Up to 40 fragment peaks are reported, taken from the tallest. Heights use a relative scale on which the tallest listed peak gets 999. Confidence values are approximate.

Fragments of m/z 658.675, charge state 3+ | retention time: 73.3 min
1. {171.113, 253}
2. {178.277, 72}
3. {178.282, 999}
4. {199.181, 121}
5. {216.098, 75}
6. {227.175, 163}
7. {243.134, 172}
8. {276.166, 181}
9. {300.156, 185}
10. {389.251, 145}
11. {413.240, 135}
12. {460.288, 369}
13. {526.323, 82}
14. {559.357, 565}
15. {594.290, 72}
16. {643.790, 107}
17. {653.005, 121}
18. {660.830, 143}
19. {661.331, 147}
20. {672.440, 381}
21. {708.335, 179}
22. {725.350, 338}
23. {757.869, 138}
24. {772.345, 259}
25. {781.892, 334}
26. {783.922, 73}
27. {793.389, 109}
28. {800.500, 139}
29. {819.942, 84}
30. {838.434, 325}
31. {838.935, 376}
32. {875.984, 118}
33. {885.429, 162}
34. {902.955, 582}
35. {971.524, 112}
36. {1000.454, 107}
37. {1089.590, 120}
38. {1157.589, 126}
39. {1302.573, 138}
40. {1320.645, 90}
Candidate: AHIMDFGIDSSQLVALTR
Chance of being right: 99%
Competing matches: none
Mods: none; Calculated monoisotopic mass: 1973.0040 Da; Share of listed intensity explained: 37%; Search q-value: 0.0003; Protein's organism: Bacillus subtilis; Precursor neutral mass: 1973.003 Da; Order not fixed by the main ion series: A1-G7, T17-R18
Peak assignments:
1. {171.113, 253} = ?
2. {178.277, 72} = ?
3. {178.282, 999} = ?
4. {199.181, 121} = ?
5. {216.098, 75} = ?
6. {227.175, 163} = ?
7. {243.134, 172} = ?
8. {276.166, 181} = y2
9. {300.156, 185} = ?
10. {389.251, 145} = y3
11. {413.240, 135} = ?
12. {460.288, 369} = y4
13. {526.323, 82} = ?
14. {559.357, 565} = y5
15. {594.290, 72} = ?
16. {643.790, 107} = ?
17. {653.005, 121} = parent-NH3+++
18. {660.830, 143} = ?
19. {661.331, 147} = ?
20. {672.440, 381} = y6
21. {708.335, 179} = b13++
22. {725.350, 338} = ?
23. {757.869, 138} = b14++
24. {772.345, 259} = b7
25. {781.892, 334} = ?
26. {783.922, 73} = ?
27. {793.389, 109} = b15++
28. {800.500, 139} = y7
29. {819.942, 84} = ?
30. {838.434, 325} = ?
31. {838.935, 376} = ?
32. {875.984, 118} = ?
33. {885.429, 162} = b8
34. {902.955, 582} = ?
35. {971.524, 112} = ?
36. {1000.454, 107} = b9
37. {1089.590, 120} = y10
38. {1157.589, 126} = ?
39. {1302.573, 138} = b12
40. {1320.645, 90} = ?
Likely also present: GIELIEYADTYMLSTKK, charge 3, m/z 659.01; its peaks: 171.113: b2 | 300.156: b3 | 413.240: b4 | 526.323: b5 | 971.524: y8 | 1157.589: y10 | 1320.645: y11

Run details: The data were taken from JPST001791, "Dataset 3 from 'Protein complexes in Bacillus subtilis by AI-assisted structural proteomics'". In terms of species, the sample is from Bacillus subtilis subsp. subtilis str. 168. The sample: strain: 168; material: cells, soluble proteome; treatment: in-cell crosslinking with DSSO; extract: crosslinked peptides enriched by cation exchange and size exclusion chromatography. Proteins were digested with trypsin. The instrument used was Orbitrap Fusion Lumos.